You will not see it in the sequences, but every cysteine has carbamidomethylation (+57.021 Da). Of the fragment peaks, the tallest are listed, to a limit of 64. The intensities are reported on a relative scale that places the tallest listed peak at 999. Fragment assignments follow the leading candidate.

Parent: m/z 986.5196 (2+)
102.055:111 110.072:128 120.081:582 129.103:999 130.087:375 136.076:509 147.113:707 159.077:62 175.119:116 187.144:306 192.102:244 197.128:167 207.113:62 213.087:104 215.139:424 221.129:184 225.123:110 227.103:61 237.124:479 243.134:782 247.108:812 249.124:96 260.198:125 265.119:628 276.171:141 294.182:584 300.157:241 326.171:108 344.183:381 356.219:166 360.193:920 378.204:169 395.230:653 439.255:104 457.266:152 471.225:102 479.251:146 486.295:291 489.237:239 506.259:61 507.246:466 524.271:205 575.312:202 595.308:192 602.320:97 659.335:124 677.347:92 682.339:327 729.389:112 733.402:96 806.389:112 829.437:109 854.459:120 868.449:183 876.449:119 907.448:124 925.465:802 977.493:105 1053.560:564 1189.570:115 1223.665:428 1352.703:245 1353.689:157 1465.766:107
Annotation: 102.055 imm. E, 120.081 imm. F, 129.103 y1-H2O, 130.087 y1-NH3, 136.076 imm. Y, 147.113 y1, 159.077 internal-SA, 187.144 internal-TL-CO, 197.128 internal-TL-H2O, 215.139 internal-TL, 221.129 internal-TF-CO, 225.123 internal-LE-H2O, 237.124 a2, 243.134 internal-LE, 247.108 b2-H2O, 249.124 internal-TF, 265.119 b2, 276.171 y2-H2O, 294.182 y2, 300.157 internal-LEG, 326.171 internal-TLE-H2O, 344.183 internal-TLE, 356.219 internal-LEL, 360.193 b3-H2O, 378.204 b3, 395.230 y3, 457.266 internal-TLEL, 479.251 a4, 489.237 b4-H2O, 506.259 y4-H2O, 507.246 b4, 524.271 y4, 575.312 y11-NH3++, 595.308 y5, 602.320 b5-H2O, 682.339 y6, 733.402 y14++, 806.389 b7, 854.459 y16++, 868.449 y8, 907.448 y9-H2O, 925.465 y9, 1053.560 y10, 1223.665 y12, 1352.703 y13
Top candidate: YTLELEGLKGSVSAETFK
Chance of being right: 0.99
Elemental formula: C89H142N20O30
Precursor error: +2.3 ppm
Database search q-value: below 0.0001
From protein: 60S ribosomal protein L27 (NCU01827, Q1K580)
Residues: 84-101
Taxon: Neurospora crassa
Neutral mass: 1971.025 Da

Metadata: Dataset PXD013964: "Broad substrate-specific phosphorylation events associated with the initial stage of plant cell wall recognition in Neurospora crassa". The material is from Neurospora crassa. Experimental condition: strain: FGSC 2489; genotype: wild type; medium: Vogel's salts, pre-grown on 2% sucrose; treatment: cellobiose; dose: 0.5%; time: 2 minute. Digestion: trypsin. The instrument was Q Exactive.